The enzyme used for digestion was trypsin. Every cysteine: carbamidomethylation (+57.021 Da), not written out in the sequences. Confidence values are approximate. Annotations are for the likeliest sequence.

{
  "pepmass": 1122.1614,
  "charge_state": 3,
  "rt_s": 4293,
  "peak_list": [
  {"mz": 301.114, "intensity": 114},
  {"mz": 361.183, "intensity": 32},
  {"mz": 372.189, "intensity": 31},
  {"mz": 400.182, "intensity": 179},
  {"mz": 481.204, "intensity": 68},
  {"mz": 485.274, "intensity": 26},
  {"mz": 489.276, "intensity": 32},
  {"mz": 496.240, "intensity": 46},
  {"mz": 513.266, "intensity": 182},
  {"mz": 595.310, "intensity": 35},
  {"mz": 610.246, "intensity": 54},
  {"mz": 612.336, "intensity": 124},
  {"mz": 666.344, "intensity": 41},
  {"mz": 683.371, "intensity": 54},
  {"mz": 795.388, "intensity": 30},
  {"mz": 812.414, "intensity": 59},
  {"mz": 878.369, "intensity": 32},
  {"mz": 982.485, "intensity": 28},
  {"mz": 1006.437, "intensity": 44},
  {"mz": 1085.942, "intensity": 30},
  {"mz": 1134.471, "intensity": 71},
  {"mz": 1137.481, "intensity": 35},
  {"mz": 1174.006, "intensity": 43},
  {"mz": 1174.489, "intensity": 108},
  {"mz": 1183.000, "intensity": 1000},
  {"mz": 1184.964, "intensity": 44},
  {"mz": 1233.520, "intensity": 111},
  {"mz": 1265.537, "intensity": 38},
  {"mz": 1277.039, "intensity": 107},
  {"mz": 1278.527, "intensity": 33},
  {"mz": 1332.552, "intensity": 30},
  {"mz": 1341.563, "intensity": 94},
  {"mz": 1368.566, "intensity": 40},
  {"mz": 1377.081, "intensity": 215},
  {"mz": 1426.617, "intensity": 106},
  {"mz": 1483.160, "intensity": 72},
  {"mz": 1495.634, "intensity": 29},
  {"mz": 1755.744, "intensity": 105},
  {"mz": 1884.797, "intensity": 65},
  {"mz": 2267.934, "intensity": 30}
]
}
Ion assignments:
- b3, 301.11
- y3, 361.18
- a4, 372.19
- b4, 400.18
- internal PPGND, 481.20
- a5, 485.27
- y4, 489.28
- b5-NH3, 496.24
- b5, 513.27
- b6-NH3, 595.31
- internal PPGNDE, 610.25
- b6, 612.34
- b7-NH3, 666.34
- b7, 683.37
- b8-NH3, 795.39
- b8, 812.41
- y15(2+), 878.37
- b10-H2O, 982.49
- y9, 1006.44
- y19(2+), 1085.94
- y20(2+), 1134.47
- y10, 1137.48
- y21-H2O(2+), 1174.01
- y21-NH3(2+), 1174.49
- y21(2+), 1183.00
- y22(2+), 1233.52
- y11, 1265.54
- y23(2+), 1277.04
- y24-H2O(2+), 1332.55
- y24(2+), 1341.56
- y25-NH3(2+), 1368.57
- y25(2+), 1377.08
- y26(2+), 1426.62
- y27(2+), 1483.16
- y13, 1495.63
- y15, 1755.74
- y16, 1884.80
- y20, 2267.93
Hits:
- NADVLVAESTPPGNDEPYTEQMGNCGEKGER | near certain, 99%
Elemental formula: C137H214N40O55S2
Calculated monoisotopic mass: 3363.4620 Da
Precursor error: +0.1 ppm
Intensity explained: 98%
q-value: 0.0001
Protein match: Calcium-activated chloride channel regulator 1 (CLCA1, A8K7I4)
Species: Homo sapiens